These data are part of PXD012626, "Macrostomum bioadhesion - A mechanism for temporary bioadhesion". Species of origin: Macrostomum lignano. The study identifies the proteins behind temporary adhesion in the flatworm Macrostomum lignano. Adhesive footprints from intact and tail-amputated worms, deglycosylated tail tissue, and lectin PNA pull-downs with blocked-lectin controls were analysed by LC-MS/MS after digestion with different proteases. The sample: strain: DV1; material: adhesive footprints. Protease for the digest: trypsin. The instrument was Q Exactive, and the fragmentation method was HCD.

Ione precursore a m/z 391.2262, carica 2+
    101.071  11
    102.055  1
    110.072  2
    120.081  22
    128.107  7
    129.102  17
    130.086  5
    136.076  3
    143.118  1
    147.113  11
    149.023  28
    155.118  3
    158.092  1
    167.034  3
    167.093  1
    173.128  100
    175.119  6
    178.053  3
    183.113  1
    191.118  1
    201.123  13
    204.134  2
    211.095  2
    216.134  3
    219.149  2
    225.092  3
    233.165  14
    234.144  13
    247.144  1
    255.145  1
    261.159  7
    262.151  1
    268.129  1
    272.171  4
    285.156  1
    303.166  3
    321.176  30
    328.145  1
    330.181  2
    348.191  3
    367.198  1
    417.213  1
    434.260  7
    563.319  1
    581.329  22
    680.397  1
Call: TVFISSK
Conf.: 0.99
Mods: none | Chemical formula: C36H60N8O11 | Theoretical neutral mass: 780.4382 Da | Precursor error: -0.4 ppm | Intensity explained: 76% | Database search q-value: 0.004 | Precursor neutral mass: 780.438 Da | Order not shown by the fragments: none
Fragment ions:
147.113  y1
234.144  y2
321.176  y3
434.260  y4
581.329  y5
680.397  y6
201.123  b2
348.191  b3
129.102  y1-H2O
130.086  y1-NH3
216.134  y2-H2O
303.166  y3-H2O
563.319  y5-H2O
183.113  b2-H2O
330.181  b3-H2O
173.128  a2
219.149  VF-CO internal
233.165  FI-CO internal
247.144  VF internal
261.159  FI internal
120.081  imm F